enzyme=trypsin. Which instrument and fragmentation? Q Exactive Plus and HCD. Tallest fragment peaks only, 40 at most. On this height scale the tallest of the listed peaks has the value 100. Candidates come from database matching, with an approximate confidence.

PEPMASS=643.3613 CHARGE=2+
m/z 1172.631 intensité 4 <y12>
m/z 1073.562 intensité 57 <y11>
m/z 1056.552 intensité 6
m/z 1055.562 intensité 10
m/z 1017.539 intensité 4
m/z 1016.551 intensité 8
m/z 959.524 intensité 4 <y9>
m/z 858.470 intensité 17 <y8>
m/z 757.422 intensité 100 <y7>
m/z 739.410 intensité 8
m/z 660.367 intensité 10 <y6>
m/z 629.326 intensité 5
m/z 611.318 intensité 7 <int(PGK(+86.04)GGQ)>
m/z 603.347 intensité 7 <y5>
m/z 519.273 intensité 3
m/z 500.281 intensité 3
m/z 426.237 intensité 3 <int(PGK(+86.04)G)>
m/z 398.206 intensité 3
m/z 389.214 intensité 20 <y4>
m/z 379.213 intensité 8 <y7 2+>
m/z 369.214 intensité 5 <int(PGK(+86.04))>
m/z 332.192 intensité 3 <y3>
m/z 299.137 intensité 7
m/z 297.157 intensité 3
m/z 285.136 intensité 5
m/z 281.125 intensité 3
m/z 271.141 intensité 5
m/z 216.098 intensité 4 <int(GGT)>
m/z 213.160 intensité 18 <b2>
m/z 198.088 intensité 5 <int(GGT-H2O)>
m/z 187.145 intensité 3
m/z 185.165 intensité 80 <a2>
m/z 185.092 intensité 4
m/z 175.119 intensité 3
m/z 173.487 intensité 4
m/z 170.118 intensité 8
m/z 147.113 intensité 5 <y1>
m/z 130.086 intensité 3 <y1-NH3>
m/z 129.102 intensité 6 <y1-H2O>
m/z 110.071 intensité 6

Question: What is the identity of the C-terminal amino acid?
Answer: Lysine, written K.

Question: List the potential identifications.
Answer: LVGGTTPGK(+86.04)GGQK
Chance of being right: 90%